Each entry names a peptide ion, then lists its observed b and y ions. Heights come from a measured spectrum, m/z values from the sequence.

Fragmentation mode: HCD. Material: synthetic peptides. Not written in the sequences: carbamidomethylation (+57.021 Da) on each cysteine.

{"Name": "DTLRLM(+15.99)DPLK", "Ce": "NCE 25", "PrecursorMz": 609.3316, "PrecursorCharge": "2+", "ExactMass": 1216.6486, "ms2": [[1071.550, 12, "b_9"], [1001.581, 1, "y_8"], [958.466, 2, "b_8"], [888.497, 1, "y_7"], [861.413, 66, "b_7"], [746.387, 3, "b_6"], [732.396, 1, "y_6"], [619.312, 1, "y_5"], [599.351, 1, "b_5"], [551.818, 27, "y_9^2"], [536.279, 2, "b_9^2"], [501.294, 1, "y_8^2"], [486.267, 1, "b_4"], [479.737, 5, "b_8^2"], [472.277, 2, "y_4"], [431.210, 1, "b_7^2"], [357.250, 100, "y_3"], [260.197, 3, "y_2"], [217.082, 1, "b_2"], [147.113, 16, "y_1"]]}

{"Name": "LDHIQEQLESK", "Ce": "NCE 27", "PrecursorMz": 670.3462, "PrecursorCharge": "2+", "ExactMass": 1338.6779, "ms2": [[1226.601, 1, "y_10"], [1193.580, 3, "b_10"], [1111.574, 3, "y_9"], [1106.548, 15, "b_9"], [977.505, 8, "b_8"], [974.515, 25, "y_8"], [864.421, 9, "b_7"], [861.431, 39, "y_7"], [736.362, 7, "b_6"], [733.373, 13, "y_6"], [613.804, 24, "y_10^2"], [607.320, 11, "b_5"], [604.330, 7, "y_5"], [597.293, 1, "b_10^2"], [556.291, 100, "y_9^2"], [553.777, 1, "b_9^2"], [489.256, 2, "b_8^2"], [487.761, 1, "y_8^2"], [479.261, 21, "b_4"], [476.271, 7, "y_4"], [432.714, 2, "b_7^2"], [366.177, 52, "b_3"], [363.187, 10, "y_3"], [234.145, 39, "y_2"], [229.118, 2, "b_2"], [147.113, 8, "y_1"]]}

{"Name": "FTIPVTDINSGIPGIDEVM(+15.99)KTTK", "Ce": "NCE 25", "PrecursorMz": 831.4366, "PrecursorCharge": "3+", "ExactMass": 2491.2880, "ms2": [[1234.635, 18, "y_11"], [1123.075, 8, "b_21^2"], [1122.593, 7, "y_21^2"], [1088.562, 5, "b_10"], [1066.051, 100, "y_20^2"], [1017.525, 7, "y_19^2"], [967.991, 19, "y_18^2"], [917.467, 7, "y_17^2"], [859.953, 5, "y_16^2"], [852.450, 4, "y_7"], [803.411, 16, "y_15^2"], [746.390, 4, "y_14^2"], [617.821, 18, "y_11^2"], [558.329, 2, "b_5"], [362.207, 4, "b_3"], [362.207, 4, "y_6^2"], [249.123, 20, "b_2"], [147.113, 3, "y_1"]]}

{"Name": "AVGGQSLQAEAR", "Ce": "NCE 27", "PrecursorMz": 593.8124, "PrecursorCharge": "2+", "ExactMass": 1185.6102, "ms2": [[1115.580, 1, "y_11"], [1016.512, 100, "y_10"], [1012.506, 1, "b_11"], [959.490, 13, "y_9"], [941.469, 2, "b_10"], [902.469, 14, "y_8"], [812.426, 2, "b_9"], [774.410, 71, "y_7"], [741.389, 3, "b_8"], [687.378, 29, "y_6"], [613.330, 3, "b_7"], [574.294, 50, "y_5"], [558.294, 14, "y_11^2"], [508.760, 20, "y_10^2"], [500.246, 19, "b_6"], [480.249, 3, "y_9^2"], [451.738, 6, "y_8^2"], [446.236, 32, "y_4"], [413.214, 10, "b_5"], [387.709, 1, "y_7^2"], [375.199, 13, "y_3"], [344.193, 1, "y_6^2"], [285.156, 6, "b_4"], [246.156, 18, "y_2"], [228.134, 9, "b_3"], [175.119, 6, "y_1"], [171.113, 44, "b_2"]]}

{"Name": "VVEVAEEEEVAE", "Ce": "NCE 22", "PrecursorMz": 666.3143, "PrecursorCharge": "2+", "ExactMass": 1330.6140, "ms2": [[1184.568, 15, "b_11"], [1113.531, 35, "b_10"], [1014.463, 75, "b_9"], [885.420, 15, "b_8"], [834.336, 4, "y_7"], [756.377, 15, "b_7"], [705.294, 8, "y_6"], [627.335, 18, "b_6"], [576.251, 5, "y_5"], [498.292, 8, "b_5"], [328.187, 9, "b_3"], [318.166, 8, "y_3"], [219.098, 100, "y_2"], [199.144, 14, "b_2"], [148.060, 94, "y_1"]]}

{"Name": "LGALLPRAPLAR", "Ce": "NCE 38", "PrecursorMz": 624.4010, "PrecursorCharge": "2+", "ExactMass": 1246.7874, "ms2": [[1073.683, 16, "b_11"], [1002.646, 7, "b_10"], [893.568, 2, "y_8"], [889.562, 2, "b_9"], [792.509, 4, "b_8"], [780.484, 8, "y_7"], [721.472, 10, "b_7"], [683.431, 1, "y_6"], [567.859, 6, "y_11^2"], [539.348, 4, "y_10^2"], [527.330, 16, "y_5"], [503.830, 4, "y_9^2"], [468.318, 4, "b_5"], [456.293, 12, "y_4"], [447.288, 5, "y_8^2"], [396.758, 1, "b_8^2"], [390.746, 16, "y_7^2"], [359.240, 1, "y_3"], [355.234, 37, "b_4"], [342.219, 1, "y_6^2"], [246.156, 3, "y_2"], [242.150, 100, "b_3"], [175.119, 66, "y_1"], [171.113, 29, "b_2"]]}

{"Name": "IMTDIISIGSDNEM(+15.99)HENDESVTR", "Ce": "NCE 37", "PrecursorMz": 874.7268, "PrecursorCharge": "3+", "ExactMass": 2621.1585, "ms2": [[1233.516, 8, "y_10"], [1086.481, 74, "y_9"], [968.403, 11, "y_17^2"], [949.422, 81, "y_8"], [868.345, 16, "y_15^2"], [820.380, 68, "y_7"], [738.805, 11, "y_12^2"], [706.337, 29, "y_6"], [681.783, 5, "y_11^2"], [617.262, 8, "y_10^2"], [591.310, 100, "y_5"], [574.291, 17, "b_5"], [543.744, 28, "y_9^2"], [462.267, 55, "y_4"], [461.206, 73, "b_4"], [375.235, 16, "y_3"], [346.180, 19, "b_3"], [276.167, 31, "y_2"], [245.132, 91, "b_2"], [175.119, 75, "y_1"]]}

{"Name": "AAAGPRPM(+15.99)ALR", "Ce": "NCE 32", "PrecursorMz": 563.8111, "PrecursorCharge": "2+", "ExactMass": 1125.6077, "ms2": [[952.503, 26, "b_10"], [768.382, 2, "b_8"], [603.328, 18, "y_5"], [524.294, 22, "b_6"], [492.774, 3, "y_9^2"], [476.755, 3, "b_10^2"], [359.240, 8, "y_3"], [271.140, 9, "b_4"], [214.119, 14, "b_3"], [175.119, 100, "y_1"], [143.081, 31, "b_2"]]}

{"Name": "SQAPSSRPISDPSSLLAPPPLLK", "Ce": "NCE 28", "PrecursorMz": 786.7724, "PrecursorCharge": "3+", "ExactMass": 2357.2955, "ms2": [[1232.761, 3, "y_12"], [1126.549, 9, "b_11"], [1072.110, 10, "y_21^2"], [1036.591, 18, "y_20^2"], [924.490, 6, "b_9"], [847.939, 8, "b_17^2"], [812.420, 14, "b_16^2"], [755.878, 10, "b_15^2"], [735.476, 43, "y_7"], [714.353, 4, "b_7"], [699.336, 8, "b_14^2"], [664.439, 100, "y_6"], [655.820, 4, "b_13^2"], [612.304, 4, "b_12^2"], [567.386, 11, "y_5"], [563.778, 3, "b_11^2"], [470.334, 5, "y_4"], [332.723, 5, "y_6^2"], [287.135, 19, "b_3"], [260.197, 2, "y_2"], [216.098, 27, "b_2"], [147.113, 4, "y_1"]]}

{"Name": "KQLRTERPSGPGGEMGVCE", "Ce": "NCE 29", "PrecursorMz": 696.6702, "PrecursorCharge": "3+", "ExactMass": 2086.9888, "ms2": [[980.454, 2, "y_18^2"], [970.975, 4, "b_18^2"], [916.425, 1, "y_17^2"], [890.960, 100, "b_17^2"], [841.426, 68, "b_16^2"], [812.915, 11, "b_15^2"], [756.436, 1, "b_6"], [747.395, 23, "b_14^2"], [682.873, 2, "b_13^2"], [654.363, 1, "b_12^2"], [595.221, 1, "y_5"], [577.325, 1, "b_10^2"], [548.815, 1, "b_9^2"], [526.346, 1, "b_4"], [464.181, 1, "y_4"], [456.772, 1, "b_7^2"], [407.159, 2, "y_3"], [308.091, 76, "y_2"], [148.060, 15, "y_1"]]}

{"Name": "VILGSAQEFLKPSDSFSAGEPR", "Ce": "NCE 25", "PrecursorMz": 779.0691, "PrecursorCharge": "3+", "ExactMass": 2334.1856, "ms2": [[1390.696, 1, "y_13"], [1277.612, 3, "y_12"], [1186.683, 1, "b_11"], [1149.517, 18, "y_11"], [1118.566, 4, "y_21^2"], [1062.024, 100, "y_20^2"], [1058.588, 3, "b_10"], [1052.464, 2, "y_10"], [1005.482, 60, "y_19^2"], [976.971, 14, "y_18^2"], [965.432, 1, "y_9"], [945.504, 2, "b_9"], [933.455, 10, "y_17^2"], [897.936, 9, "y_16^2"], [850.405, 4, "y_8"], [833.907, 6, "y_15^2"], [798.436, 2, "b_8"], [769.386, 6, "y_14^2"], [763.373, 3, "y_7"], [695.852, 3, "y_13^2"], [669.393, 1, "b_7"], [639.310, 12, "y_12^2"], [616.305, 8, "y_6"], [575.262, 12, "y_11^2"], [541.334, 2, "b_6"], [529.273, 4, "y_5"], [470.297, 1, "b_5"], [458.236, 6, "y_4"], [401.214, 1, "y_3"], [383.265, 3, "b_4"], [382.190, 1, "y_7^2"], [326.244, 9, "b_3"], [272.172, 11, "y_2"], [213.160, 67, "b_2"], [175.119, 1, "y_1"]]}